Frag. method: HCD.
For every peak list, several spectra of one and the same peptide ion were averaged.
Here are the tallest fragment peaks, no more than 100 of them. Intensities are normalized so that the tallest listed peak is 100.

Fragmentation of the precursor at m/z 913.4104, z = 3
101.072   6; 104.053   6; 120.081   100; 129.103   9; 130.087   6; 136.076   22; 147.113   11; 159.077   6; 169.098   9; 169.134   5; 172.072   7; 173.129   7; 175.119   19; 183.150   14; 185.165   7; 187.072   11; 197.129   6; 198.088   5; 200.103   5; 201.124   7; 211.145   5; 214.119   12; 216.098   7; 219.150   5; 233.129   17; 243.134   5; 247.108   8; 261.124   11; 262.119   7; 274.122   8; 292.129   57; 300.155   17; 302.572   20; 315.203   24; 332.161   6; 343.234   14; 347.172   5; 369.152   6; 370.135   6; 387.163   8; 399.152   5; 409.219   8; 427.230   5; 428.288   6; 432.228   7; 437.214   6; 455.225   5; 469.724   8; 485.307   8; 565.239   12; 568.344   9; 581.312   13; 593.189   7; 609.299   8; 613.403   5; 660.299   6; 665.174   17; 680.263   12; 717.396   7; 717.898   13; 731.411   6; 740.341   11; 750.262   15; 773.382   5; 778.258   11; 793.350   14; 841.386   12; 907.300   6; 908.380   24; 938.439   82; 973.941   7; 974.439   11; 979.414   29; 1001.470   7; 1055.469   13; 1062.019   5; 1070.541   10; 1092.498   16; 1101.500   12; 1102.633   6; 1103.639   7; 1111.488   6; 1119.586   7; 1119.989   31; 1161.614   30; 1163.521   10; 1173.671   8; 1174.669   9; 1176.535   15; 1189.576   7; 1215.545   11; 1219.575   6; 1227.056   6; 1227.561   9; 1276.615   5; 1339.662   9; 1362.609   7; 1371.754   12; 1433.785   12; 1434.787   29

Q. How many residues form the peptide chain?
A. Peptide length = 24 residues.

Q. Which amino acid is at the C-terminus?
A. R, that is, arginine.

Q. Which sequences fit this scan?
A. GGGNTIEYFVNTTFNYPTMAEAYR with a sodium ion in place of a proton (+21.982 Da); the site is not settled (99%)

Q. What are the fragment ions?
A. immonium M at 104.053; immonium F at 120.081; immonium Y at 136.076; b3 at 172.072; y1 at 175.119; y4-NH3^2 at 261.124; b5-H2O at 369.152; b5-NH3 at 370.135; b5 at 387.163; y3 at 409.219; y8^2 at 469.724; y5 at 609.299; y6 at 740.341; y7 at 841.386; y8 at 938.439; y9 at 1101.500; y18-NH3^2 at 1111.488; y18^2 at 1119.989; y19^2 at 1176.535; y10 at 1215.545; y20^2 at 1227.056; y20^2+i at 1227.561; y11 at 1362.609

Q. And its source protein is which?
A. Soluble pyridine nucleotide transhydrogenase (sthA, P27306), residues 432 to 455.

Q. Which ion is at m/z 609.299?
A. m/z 609.299 corresponds to y5, i.e. the last 5 residues (AEAYR), charge 1+.

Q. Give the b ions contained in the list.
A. b3 and b5.

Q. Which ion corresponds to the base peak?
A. m/z 120.081 is identified as immonium F, representing the immonium ion of phenylalanine.